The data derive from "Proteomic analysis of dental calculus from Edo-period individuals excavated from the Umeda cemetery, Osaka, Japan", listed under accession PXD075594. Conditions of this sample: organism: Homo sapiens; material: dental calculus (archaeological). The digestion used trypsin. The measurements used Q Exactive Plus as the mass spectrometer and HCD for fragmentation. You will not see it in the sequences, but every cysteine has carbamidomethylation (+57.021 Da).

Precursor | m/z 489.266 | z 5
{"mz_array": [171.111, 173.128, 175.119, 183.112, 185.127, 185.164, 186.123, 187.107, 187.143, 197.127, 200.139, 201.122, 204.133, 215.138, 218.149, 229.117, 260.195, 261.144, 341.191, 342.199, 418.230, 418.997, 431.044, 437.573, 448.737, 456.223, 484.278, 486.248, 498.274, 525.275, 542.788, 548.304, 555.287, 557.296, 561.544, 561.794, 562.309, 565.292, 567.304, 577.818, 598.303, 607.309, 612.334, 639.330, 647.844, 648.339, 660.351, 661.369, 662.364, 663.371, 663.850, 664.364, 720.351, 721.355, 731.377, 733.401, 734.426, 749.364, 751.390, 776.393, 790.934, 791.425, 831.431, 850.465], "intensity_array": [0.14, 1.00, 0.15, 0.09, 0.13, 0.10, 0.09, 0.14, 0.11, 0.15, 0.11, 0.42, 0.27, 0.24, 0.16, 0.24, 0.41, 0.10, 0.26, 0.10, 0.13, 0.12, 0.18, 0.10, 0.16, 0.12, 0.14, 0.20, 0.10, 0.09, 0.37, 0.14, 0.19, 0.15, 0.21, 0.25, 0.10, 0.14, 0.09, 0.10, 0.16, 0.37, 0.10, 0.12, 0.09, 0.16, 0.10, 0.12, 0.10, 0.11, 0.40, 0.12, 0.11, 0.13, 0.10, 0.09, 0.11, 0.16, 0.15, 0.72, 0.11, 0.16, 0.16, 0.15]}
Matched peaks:
y_2 204.133
y_3 341.191
y_4 456.223
y_5 555.287
y_7 749.364
y_11 2+ 567.304
b_2 200.139
b_6 733.401
b_9 2+ 548.304
b_14 2+ 790.934
y_2-H2O 186.123
y_2-NH3 187.107
b_2-NH3 183.112
Interpretation: AKFERTKPHVN[Deamidated]IGTIGHVDHGK [highly likely]
Mods: deamidation on N11 | Elemental formula: C108H172N34O31 | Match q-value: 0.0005 | Neutral mass: 2441.294 Da